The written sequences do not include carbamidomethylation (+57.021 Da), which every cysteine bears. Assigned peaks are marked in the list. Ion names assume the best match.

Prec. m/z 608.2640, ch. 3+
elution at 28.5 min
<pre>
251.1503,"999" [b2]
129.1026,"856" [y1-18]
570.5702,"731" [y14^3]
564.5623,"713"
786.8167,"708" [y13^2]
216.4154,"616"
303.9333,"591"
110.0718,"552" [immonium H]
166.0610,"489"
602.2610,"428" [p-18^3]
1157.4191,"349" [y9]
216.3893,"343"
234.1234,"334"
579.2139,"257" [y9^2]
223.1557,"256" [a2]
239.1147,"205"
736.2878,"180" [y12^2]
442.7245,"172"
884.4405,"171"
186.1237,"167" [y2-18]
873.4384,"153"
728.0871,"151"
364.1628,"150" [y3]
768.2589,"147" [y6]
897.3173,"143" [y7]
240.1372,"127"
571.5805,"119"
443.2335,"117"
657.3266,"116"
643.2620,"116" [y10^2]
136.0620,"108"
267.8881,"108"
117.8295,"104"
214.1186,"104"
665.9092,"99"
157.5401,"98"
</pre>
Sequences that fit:
- IHTGEKPYECDECGK (0.45)
- IHTGEKPYECEDCGK (0.45)
Measured neutral mass: 1821.770 Da

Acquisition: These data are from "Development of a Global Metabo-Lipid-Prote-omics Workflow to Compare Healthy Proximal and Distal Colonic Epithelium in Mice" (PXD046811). Species of origin: Mus musculus. Sample conditions: genotype: wild type; health: healthy. The digest was prepared with trypsin. Measured on Q Exactive HF-X (HCD).